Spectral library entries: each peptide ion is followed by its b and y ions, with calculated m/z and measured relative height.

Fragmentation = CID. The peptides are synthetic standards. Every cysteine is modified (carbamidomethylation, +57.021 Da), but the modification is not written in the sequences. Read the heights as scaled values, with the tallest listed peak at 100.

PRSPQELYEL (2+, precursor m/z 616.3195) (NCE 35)
254.161 4 b2
261.145 4 y2
341.193 1 b3
348.177 1 b6++
404.719 8 b7++
424.208 6 y3
486.251 20 b8++
537.292 21 y4
550.772 100 b9++
566.305 8 b5
567.793 2 y9++
666.334 1 y5
695.347 11 b6
808.431 31 b7
891.446 1 y7
971.495 29 b8
978.478 3 y8
1100.537 4 b9

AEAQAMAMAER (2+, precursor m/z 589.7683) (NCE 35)
175.119 3 y1
201.087 19 b2
272.124 15 b3
289.142 3 y5++
304.162 15 y2
375.199 39 y3
400.183 15 b4
454.210 18 y8++
471.220 31 b5
489.728 59 y9++
506.239 51 y4
554.250 3 y10++
577.276 64 y5
602.260 19 b6
673.297 27 b7
708.317 89 y6
779.354 100 y7
804.338 23 b8
875.375 14 b9
907.412 26 y8
978.450 37 y9
1004.418 9 b10

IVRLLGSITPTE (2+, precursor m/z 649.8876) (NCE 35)
249.108 5 y2
346.161 50 y3
369.261 3 b3
447.209 27 y4
477.311 1 b9++
482.345 2 b4
525.837 2 b10++
560.293 1 y5
576.361 8 b11++
595.429 13 b5
704.346 9 y7
739.482 4 b7
817.430 2 y8
852.567 40 b8
930.514 3 y9
953.614 100 b9
1086.615 2 y10
1151.715 1 b11

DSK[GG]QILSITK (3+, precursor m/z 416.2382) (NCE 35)
147.113 4 y1
203.066 6 b2
223.106 1 b3++
224.642 5 y4++
248.160 5 y2
281.184 18 y5++
287.135 23 b4++
337.726 13 y6++
343.677 31 b5++
361.245 13 y3
400.219 79 b6++
401.755 35 y7++
443.735 7 b7++
445.204 9 b3
448.277 100 y4
500.277 4 b8++
522.824 20 y8++
550.801 6 b9++
561.361 64 y5
566.340 12 y9++
573.263 18 b4
674.445 16 y6
686.347 20 b5
799.431 2 b6

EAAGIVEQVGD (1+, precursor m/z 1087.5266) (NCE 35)
418.193 2 y4
442.230 3 b5
541.298 4 b6
547.236 9 y5
646.304 10 y6
670.341 7 b7
798.399 31 b8
816.410 5 y8
887.447 8 y9
897.468 100 b9
954.489 50 b10

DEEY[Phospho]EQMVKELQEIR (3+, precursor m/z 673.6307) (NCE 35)
245.077 22 b2
288.203 15 y2
329.698 2 y5++
374.119 9 b3
394.219 1 y6++
417.246 8 y3
458.267 38 y7++
507.801 17 y8++
545.304 28 y4
573.321 23 y9++
616.731 9 b9++
617.149 12 b4
637.350 21 y10++
658.388 20 y5
681.252 5 b10++
701.872 43 y11++
737.794 3 b11++
746.192 4 b5
787.431 16 y6
801.823 3 b12++
823.386 76 y12++
866.345 6 b13++
874.250 6 b6
887.908 100 y13++
915.526 5 y7
922.887 2 b14++
1005.291 3 b7
1014.594 2 y8
1104.359 6 b8
1145.635 1 y9
1361.497 1 b10

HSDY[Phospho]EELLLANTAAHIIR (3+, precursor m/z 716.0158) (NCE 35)
225.098 1 b2
269.677 8 y4++
288.203 19 y2
292.081 1 b4++
305.195 2 y5++
340.125 6 b3
356.602 8 b5++
391.238 11 y7++
401.287 19 y3
421.124 3 b6++
448.259 17 y8++
477.666 29 b7++
483.778 17 y9++
534.208 34 b8++
538.346 51 y4
540.320 29 y10++
583.155 22 b4
590.750 25 b9++
596.862 17 y11++
609.383 76 y5
626.268 30 b10++
653.404 28 y12++
680.420 99 y6
683.290 82 b11++
717.925 3 y13++
733.814 14 b12++
769.332 7 b13++
781.468 50 y7
782.446 14 y14++
804.851 11 b14++
841.240 34 b6
873.380 37 b15++
895.511 100 y8
903.961 14 y15++
929.922 27 b16++
954.324 86 b7
961.475 39 y16++
966.548 80 y9
986.464 30 b17++
1004.991 38 y17++
1067.408 86 b8
1079.632 26 y10
1180.492 26 b9
1192.716 5 y11
1251.529 15 b10
1305.800 2 y12
1365.572 4 b11
1466.620 2 b12
1608.694 3 b14